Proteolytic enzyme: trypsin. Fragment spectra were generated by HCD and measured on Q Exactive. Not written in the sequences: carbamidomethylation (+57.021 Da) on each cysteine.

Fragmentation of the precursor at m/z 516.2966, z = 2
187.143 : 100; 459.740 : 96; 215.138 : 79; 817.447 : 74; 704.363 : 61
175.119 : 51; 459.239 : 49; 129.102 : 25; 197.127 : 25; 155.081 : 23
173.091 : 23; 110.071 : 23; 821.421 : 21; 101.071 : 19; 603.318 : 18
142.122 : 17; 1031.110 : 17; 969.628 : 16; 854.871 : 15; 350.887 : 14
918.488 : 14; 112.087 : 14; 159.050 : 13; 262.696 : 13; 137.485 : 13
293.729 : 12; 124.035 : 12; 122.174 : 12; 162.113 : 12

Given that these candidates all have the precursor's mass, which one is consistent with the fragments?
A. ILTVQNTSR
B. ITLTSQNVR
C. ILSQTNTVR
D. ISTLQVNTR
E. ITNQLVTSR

B fits best. For the b and y ions, the match counts are 3 for A, 6 for B, 2 for C, 2 for D and 4 for E.

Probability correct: 99%
Peaks accounted for: a2 187.143, b2 215.138, y7 817.447, y6 704.363, y1 175.119, b2-H2O 197.127, immonium Q 101.071, y5 603.318, y8 918.488, immonium R-NH3 112.087